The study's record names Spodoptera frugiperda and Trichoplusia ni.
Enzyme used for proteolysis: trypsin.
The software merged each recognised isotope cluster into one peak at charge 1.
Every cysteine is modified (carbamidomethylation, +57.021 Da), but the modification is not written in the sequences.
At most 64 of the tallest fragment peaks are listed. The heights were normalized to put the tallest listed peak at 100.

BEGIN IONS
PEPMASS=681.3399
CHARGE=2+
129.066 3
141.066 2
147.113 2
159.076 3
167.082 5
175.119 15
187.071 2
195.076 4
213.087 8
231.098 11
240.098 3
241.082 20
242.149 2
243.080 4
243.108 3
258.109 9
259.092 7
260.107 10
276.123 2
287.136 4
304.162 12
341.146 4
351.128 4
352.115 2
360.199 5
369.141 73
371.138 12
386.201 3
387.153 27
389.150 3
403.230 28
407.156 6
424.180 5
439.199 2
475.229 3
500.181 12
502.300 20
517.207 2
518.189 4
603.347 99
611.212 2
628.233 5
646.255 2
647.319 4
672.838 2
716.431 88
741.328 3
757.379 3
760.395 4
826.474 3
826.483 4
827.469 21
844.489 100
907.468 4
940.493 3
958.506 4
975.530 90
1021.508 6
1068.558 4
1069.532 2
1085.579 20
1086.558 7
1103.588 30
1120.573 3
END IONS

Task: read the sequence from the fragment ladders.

The neutral mass calculated from the precursor m/z 681.3399 and charge 2+ is 1360.665 Da.

y-ion series, C-terminus onward, starting at 19.018 (water plus a proton):
y1 175.119: +156.101 = R
y2 304.162: +129.043 = E
y3 403.230: +99.068 = V
y4 502.300: +99.070 = V
y5 603.347: +101.047 = T
y6 716.431: +113.084 = L/I
y7 844.489: +128.058 = Q
y8 975.530: +131.041 = M
y9 1103.588: +128.058 = Q
Difference between MH+ and the last y ion: 258.08 = a mass that would fit E + E

b ions: N-terminus first, starting mass one proton (1.007):
b2 259.092: +258.085 = a mass that would fit E + E
b3 387.153: +128.061 = Q
b4 518.189: +131.036 = M
b5 646.255: +128.066 = Q

Together the steps give [258.085]QMQLTVVER, with each open stretch written as its mass. L stands for leucine or isoleucine, which have the same mass.

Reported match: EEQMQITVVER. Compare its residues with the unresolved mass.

EE weighs 258.085, for the gap of 258.085.
The whole peptide comes to 1360.666 Da, against 1360.665 measured.

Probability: 99%
Ions assigned: {"175.12": "y1", "231.10": "a2", "240.10": "internal EQ-18", "241.08": "b2-18", "242.15": "internal QI", "258.11": "internal EQ", "259.09": "b2", "260.11": "internal QM", "287.14": "y2-17", "304.16": "y2", "369.14": "b3-18", "371.14": "internal EQM-18", "386.20": "y3-17", "387.15": "b3", "389.15": "internal EQM", "403.23": "y3", "500.18": "b4-18", "502.30": "y4", "517.21": "internal EQMQ", "518.19": "b4", "603.35": "y5", "646.26": "b5", "716.43": "y6", "741.33": "b6-18", "826.47": "y7-18", "827.47": "y7-17", "844.49": "y7", "958.51": "y8-17", "975.53": "y8", "1085.58": "y9-18", "1086.56": "y9-17", "1103.59": "y9"}